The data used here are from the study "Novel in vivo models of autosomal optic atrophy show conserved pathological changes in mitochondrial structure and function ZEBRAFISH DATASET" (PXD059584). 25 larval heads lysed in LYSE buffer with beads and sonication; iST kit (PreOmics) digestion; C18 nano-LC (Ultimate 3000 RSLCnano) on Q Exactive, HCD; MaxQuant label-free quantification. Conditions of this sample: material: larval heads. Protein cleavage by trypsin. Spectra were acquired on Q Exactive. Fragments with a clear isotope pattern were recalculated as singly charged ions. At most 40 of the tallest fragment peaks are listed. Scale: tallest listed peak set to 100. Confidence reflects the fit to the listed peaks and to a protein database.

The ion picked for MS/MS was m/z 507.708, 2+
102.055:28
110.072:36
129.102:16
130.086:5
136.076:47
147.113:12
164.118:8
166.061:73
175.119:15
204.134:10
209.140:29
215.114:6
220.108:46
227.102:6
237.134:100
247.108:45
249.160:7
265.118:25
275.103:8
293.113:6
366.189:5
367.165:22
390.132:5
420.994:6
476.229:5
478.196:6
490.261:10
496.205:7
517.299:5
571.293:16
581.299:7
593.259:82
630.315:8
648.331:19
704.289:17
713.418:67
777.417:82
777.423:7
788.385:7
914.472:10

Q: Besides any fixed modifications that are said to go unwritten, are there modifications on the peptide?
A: Yes. The peptide carries the following: dioxidation on M6.

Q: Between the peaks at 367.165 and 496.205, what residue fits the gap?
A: A difference of 129.040 is observed; it matches glutamate (E), residue mass 129.043.

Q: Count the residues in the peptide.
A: 8 residues.

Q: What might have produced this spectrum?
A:
- EYEPEM[Dioxidation]GK - probable, 90%

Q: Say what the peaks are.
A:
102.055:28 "a1"
110.072:36 "?"
129.102:16 "y1-H2O"
130.086:5 "y1-NH3"
136.076:47 "Imm-Y"
147.113:12 "y1"
164.118:8 "?"
166.061:73 "?"
175.119:15 "?"
204.134:10 "y2"
209.140:29 "?"
215.114:6 "?"
220.108:46 "?"
227.102:6 "?"
237.134:100 "?"
247.108:45 "?"
249.160:7 "?"
265.118:25 "a2"
275.103:8 "b2-H2O"
293.113:6 "b2"
366.189:5 "?"
367.165:22 "y3"
390.132:5 "internal PEM[Dioxidation]"
420.994:6 "?"
476.229:5 "?"
478.196:6 "y4-H2O"
490.261:10 "?"
496.205:7 "y4"
517.299:5 "?"
571.293:16 "?"
581.299:7 "?"
593.259:82 "y5"
630.315:8 "?"
648.331:19 "?"
704.289:17 "y6-H2O"
713.418:67 "?"
777.417:82 "?"
777.423:7 "?"
788.385:7 "?"
914.472:10 "?"

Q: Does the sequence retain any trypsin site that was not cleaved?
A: No missed cleavages.